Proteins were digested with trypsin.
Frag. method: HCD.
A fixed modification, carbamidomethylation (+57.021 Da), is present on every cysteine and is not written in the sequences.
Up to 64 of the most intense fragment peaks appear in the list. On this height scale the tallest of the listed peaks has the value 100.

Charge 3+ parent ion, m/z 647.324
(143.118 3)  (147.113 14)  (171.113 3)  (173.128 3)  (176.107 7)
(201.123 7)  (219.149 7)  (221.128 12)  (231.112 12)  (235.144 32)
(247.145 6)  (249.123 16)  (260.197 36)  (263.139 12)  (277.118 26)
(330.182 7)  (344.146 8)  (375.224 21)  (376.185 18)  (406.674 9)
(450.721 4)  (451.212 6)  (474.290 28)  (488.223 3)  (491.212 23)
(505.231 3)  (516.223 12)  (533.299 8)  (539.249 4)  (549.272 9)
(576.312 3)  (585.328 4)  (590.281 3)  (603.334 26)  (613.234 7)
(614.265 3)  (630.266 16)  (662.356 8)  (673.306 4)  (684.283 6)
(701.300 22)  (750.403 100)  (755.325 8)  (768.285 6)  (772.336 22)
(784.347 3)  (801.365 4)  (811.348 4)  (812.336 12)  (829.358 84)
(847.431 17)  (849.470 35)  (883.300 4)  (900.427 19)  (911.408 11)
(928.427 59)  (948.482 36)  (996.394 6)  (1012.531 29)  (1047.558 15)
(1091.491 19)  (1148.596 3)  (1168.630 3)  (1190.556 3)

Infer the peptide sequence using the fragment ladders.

Converting the precursor at m/z 647.324 (3+) to neutral mass gives 1938.950 Da.

Reading from the C-terminal end, the y series starts at water plus a proton (19.018):
y1 147.113: +128.095 = K
y2 260.197: +113.084 = L/I
y3 375.224: +115.027 = D
y4 474.290: +99.066 = V
y5 603.334: +129.044 = E
y6 750.403: +147.069 = F
y7 849.470: +99.067 = V
y8 1012.531: +163.061 = Y
y? 1168.630: +156.099 = a mass that would fit R, or G + V
Remainder from the last y ion to MH+: 771.33 = a gap, not read here

b ladder from the N-terminus, baseline proton = 1.007:
b? 516.223: +515.216 = a gap, not read here
b? 630.266: +114.043 = N
b? 701.300: +71.034 = A
b? 772.336: +71.036 = A
b? 829.358: +57.022 = G
b? 928.427: +99.069 = V
b? 1091.491: +163.064 = Y
b? 1190.556: +99.065 = V

So far the sequence reads [515.216 Da]NAAGVYVFEVDLK, with masses in place of the unread parts. L = Leu or Ile.

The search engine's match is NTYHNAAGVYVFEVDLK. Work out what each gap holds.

The gap of 515.216 is NTYH, calculated 515.213.
The whole peptide comes to 1938.948 Da, against 1938.950 measured.

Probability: 99%
Matched peaks:
y1 147.11
internal VF-CO 219.15
internal VY-CO 235.14
internal VF 247.15
internal FE-CO 249.12
y2 260.20
internal VY 263.14
internal FE 277.12
internal EVD 344.15
y3 375.22
internal VFE 376.19
y4 474.29
a4 488.22
internal FEVD 491.21
b4 516.22
internal YVFE 539.25
y5-H2O 585.33
y5 603.33
b5-NH3 613.23
b5 630.27
a6 673.31
b6 701.30
y6 750.40
b7 772.34
a8 801.37
b8-H2O 811.35
b8-NH3 812.34
b8 829.36
y7 849.47
a9 900.43
b9-NH3 911.41
b9 928.43
y8 1012.53
b10 1091.49
y10 1168.63
b11 1190.56